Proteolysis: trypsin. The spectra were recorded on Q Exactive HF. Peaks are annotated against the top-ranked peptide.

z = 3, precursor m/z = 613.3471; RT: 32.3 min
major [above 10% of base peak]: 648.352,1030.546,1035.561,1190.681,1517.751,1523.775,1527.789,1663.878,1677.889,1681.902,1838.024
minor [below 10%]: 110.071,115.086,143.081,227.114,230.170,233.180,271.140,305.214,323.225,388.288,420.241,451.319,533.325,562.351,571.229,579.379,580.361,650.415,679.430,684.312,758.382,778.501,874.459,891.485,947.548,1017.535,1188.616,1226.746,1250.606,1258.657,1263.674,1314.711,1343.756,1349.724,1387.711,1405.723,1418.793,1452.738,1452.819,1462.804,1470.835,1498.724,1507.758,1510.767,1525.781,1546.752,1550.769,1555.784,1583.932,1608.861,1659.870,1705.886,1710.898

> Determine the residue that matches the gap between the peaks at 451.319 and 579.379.
The gap is 128.060, which matches glutamine (Q), residue mass 128.059.

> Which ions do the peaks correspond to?
451.319  y1+
579.379  y2+
650.415  y3+
947.548  y6+
1190.681  y8+
1418.793  y10+
420.241  b1+
533.325  b2+
648.352  b3+
891.485  b5+
1188.616  b8+
1387.711  b10+
562.351  y2-NH3+
874.459  b5-NH3+
1838.024  parent+
305.214  cleaved tag

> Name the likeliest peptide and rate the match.
[TMTpro]-DLDSRPAEAQK[TMTpro] - 99%

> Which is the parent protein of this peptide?
RGD1309543 protein (Ppp1r18, G3V629), residues 181 to 191 (other genes whose proteins hold it: 1).